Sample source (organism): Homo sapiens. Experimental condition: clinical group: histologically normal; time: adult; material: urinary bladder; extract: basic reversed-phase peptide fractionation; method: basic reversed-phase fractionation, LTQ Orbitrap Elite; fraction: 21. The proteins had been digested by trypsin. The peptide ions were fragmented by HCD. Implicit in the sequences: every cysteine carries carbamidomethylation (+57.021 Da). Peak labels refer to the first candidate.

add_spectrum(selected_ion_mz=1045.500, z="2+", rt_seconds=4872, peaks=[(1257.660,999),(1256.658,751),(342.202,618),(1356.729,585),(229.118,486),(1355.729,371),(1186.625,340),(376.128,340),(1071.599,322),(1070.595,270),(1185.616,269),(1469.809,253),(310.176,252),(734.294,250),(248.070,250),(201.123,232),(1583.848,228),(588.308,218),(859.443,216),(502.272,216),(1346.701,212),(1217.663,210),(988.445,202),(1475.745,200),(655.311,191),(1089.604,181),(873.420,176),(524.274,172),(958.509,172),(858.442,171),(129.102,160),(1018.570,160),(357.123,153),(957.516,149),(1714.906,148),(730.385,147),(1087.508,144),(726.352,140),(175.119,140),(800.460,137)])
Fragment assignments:
175.119 → y1
502.272 → y4
730.385 → y6
858.442 → y7
957.516 → y8
1070.595 → y9
1185.616 → y10
1256.658 → y11
1355.729 → y12
1583.848 → y14
248.070 → b2
376.128 → b3
1071.599 → y9 iso1
1186.625 → y10 iso1
1257.660 → y11 iso1
1356.729 → y12 iso1
Putative peptide: SCQMN(deam)LVADLVQEVQQAR
Match confidence: 0.98
PTMs: deamidation on N5 | Chemical formula: C85H144N26O31S2 | Monoisotopic mass: 2088.9932 Da | Matched intensity: 51% | Source protein: FAS-associated death domain protein (FADD, Q13158) | Taxon: Homo sapiens | Measured neutral mass: 2088.985 Da